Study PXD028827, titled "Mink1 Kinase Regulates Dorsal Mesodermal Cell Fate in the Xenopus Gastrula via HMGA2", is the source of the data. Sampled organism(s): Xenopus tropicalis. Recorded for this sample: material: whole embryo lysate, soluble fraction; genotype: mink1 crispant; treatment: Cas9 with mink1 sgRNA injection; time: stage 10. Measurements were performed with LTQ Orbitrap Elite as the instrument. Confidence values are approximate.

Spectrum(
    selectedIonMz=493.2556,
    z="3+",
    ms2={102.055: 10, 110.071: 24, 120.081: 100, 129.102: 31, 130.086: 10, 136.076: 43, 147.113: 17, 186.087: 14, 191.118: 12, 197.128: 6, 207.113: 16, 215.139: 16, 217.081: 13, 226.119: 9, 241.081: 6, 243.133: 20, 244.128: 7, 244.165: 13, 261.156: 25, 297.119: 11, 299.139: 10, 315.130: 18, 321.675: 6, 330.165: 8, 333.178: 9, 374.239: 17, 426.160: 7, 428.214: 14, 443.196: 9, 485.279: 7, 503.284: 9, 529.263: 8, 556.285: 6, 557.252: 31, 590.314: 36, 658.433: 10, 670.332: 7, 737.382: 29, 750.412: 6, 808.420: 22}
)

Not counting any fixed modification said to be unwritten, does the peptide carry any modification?
Yes. Modification list: deamidation on Q10.

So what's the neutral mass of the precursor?
1476.745 Da, the result of (m/z minus 1.00728) times 3.

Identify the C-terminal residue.
It is lysine (K).

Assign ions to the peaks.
{"y1": 147.113, "y2": 261.156, "y3": 374.239, "y4": 503.284, "y5": 590.314, "y6": 737.382, "y7": 808.420, "b2": 243.133, "b4": 428.214, "b5": 557.252, "y1-H2O": 129.102, "y1-NH3": 130.086, "y2-NH3": 244.128, "a2": 215.139, "a5": 529.263, "int GQ": 186.087, "int SQ[Deamidated]": 217.081, "int EGQ-H2O": 297.119, "int EGQ": 315.130, "int SQ[Deamidated]L": 330.165, "imm(E)": 102.055, "imm(F)": 120.081}

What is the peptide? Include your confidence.
LEGQEIAFSQ[Deamidated]LNK, firm

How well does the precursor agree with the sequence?
The theoretical value, m/z 493.2560, yields a relative error of -0.7 ppm.

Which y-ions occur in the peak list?
y1, y2, y3, y4, y5, y6 and y7.

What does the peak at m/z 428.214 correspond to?
For m/z 428.214, the assignment is b4: the first 4 residues (LEGQ), charge 1+.